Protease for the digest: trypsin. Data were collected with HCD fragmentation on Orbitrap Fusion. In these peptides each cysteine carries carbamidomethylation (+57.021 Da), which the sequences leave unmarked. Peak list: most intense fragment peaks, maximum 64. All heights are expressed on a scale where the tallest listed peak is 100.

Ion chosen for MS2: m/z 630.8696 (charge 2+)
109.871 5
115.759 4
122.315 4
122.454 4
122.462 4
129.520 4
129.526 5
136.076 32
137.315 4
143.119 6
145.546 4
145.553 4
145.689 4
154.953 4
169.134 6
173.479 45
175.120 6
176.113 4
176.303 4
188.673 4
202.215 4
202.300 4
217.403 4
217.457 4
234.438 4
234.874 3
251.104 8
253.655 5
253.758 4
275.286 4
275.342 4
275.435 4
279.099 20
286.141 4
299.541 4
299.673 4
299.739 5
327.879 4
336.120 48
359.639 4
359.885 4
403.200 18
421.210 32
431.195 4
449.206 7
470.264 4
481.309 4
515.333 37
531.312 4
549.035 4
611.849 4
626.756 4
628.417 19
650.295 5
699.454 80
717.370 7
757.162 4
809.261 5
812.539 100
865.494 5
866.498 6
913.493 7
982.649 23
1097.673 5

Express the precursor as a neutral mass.
Using (m/z − 1.00728) × 2, the mass is 1259.725 Da.

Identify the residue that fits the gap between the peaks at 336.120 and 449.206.
Observed 113.086, residue mass 113.084, matched to leucine or isoleucine (L/I).

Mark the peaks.
imm(Y) (136.076), y1 (175.120), a2 (251.104), b2 (279.099), int DGI (286.141), b3 (336.120), a4 (421.210), b4-18 (431.195), b4 (449.206), y5 (515.333), y6 (628.417), y7 (699.454), y8 (812.539), y10 (982.649), y11 (1097.673)

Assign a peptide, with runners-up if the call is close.
YDGIIALGAVIR
Estimated confidence: 0.99

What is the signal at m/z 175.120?
m/z 175.120: y1, the last residue (R), charge 1+.